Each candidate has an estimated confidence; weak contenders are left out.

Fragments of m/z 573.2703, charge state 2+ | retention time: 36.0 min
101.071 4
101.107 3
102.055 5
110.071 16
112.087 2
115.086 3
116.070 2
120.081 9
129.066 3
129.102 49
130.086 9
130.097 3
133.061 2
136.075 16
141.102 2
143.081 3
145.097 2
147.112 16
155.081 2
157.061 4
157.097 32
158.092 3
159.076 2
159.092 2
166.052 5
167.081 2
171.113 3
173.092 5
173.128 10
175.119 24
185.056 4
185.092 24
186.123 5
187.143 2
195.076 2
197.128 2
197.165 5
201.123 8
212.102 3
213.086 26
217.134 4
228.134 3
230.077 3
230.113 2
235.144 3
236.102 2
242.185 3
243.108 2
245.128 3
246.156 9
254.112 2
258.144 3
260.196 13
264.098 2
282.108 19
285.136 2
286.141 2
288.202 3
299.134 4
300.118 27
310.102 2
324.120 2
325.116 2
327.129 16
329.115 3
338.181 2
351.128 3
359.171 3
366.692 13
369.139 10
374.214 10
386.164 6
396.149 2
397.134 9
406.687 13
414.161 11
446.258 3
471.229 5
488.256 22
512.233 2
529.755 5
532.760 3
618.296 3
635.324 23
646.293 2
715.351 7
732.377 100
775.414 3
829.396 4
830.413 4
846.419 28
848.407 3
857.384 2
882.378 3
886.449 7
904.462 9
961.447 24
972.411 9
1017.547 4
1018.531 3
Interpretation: SPDNPFNQAR
Match confidence: very strong, 99%
Other possibilities: none in contention
Modifications: none | Molecular formula: C48H72N16O17 | Calculated monoisotopic mass: 1144.5261 Da | Error: -0.1 ppm | Backbone bonds with an ion: 9 of 9 | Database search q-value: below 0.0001 | From protein: GH10002p (Dmel\CG6013, Q9VE08) | Protein positions: 204-213 | Taxon: Drosophila melanogaster | Precursor neutral mass: 1144.526 Da | Order not fixed by the main ion series: none
Fragment annotation: imm Q = 101.07, imm R-NH3 = 112.09, imm F = 120.08, a2 = 157.10, y1-NH3 = 158.09, b2-H2O = 167.08, y1 = 175.12, b2 = 185.09, internal NP = 212.10, internal PD = 213.09, internal PF-CO = 217.13, internal DN = 230.08, internal NQ = 243.11, internal PF = 245.13, y2 = 246.16, b3-H2O = 282.11, b3 = 300.12, internal PDN = 327.13, internal NPF = 359.17, y6++ = 366.69, y3 = 374.21, a4 = 386.16, b4-H2O = 396.15, b4-NH3 = 397.13, b4 = 414.16, y4-NH3 = 471.23, y4 = 488.26, y9++ = 529.76, y5-NH3 = 618.30, y5 = 635.32, y6-NH3 = 715.35, y6 = 732.38, y7-NH3 = 829.40, y7 = 846.42, b8-H2O = 882.38, y8 = 961.45

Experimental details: Sample origin: Drosophila melanogaster. The peptides come from proteins digested with trypsin. MS instrument: Q Exactive | fragmentation: HCD.